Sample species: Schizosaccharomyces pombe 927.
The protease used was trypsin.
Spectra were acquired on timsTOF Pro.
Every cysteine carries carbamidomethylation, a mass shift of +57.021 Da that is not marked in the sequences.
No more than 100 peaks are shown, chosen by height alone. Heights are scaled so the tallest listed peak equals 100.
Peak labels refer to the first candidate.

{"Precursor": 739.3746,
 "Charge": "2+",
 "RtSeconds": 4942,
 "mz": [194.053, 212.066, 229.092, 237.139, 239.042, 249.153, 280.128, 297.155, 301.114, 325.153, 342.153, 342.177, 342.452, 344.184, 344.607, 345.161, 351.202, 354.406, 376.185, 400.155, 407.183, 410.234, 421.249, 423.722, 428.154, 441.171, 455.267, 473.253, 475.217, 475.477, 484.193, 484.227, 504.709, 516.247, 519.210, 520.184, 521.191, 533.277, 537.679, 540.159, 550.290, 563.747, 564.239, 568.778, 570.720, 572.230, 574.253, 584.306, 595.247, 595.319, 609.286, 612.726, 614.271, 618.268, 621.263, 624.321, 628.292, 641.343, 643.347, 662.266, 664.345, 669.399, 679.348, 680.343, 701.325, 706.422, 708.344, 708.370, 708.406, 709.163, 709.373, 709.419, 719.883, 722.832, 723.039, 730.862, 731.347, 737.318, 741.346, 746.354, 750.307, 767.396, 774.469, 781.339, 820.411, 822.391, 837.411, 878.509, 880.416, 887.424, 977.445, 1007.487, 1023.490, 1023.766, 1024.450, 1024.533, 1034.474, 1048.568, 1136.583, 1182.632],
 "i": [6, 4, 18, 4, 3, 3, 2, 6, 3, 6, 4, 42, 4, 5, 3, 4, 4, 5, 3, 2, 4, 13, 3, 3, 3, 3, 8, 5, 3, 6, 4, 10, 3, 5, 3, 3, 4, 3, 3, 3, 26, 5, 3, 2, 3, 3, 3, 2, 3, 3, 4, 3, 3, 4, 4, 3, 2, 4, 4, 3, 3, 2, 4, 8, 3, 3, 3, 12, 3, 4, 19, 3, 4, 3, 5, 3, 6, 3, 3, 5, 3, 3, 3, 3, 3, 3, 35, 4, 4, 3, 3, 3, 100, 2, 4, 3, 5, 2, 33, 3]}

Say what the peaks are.
421.249  y3 +FVR
550.290  y4 +E
708.370  y6 +SA
837.411  y7 +E
1023.490  y8 +W
1136.583  y9 +I
229.092  b2 +NN
342.177  b3 +L
455.267  b4 +I
641.343  b5 +W
533.277  y4-NH3
212.066  b2-NH3
325.153  b3-NH3
624.321  b5-NH3
730.862  p-NH3 2+
376.185  int. EFV
516.247  int. IWES

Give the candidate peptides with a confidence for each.
NNLIWESAEFVR
Probability: 0.99

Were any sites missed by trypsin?
No site was missed.

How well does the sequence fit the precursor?
The m/z calculates to 739.3753, so the error is -1.0 ppm.

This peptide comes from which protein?
D-arabinono-1,4-lactone oxidase (alo1, Q9HDX8), residues 215 to 226.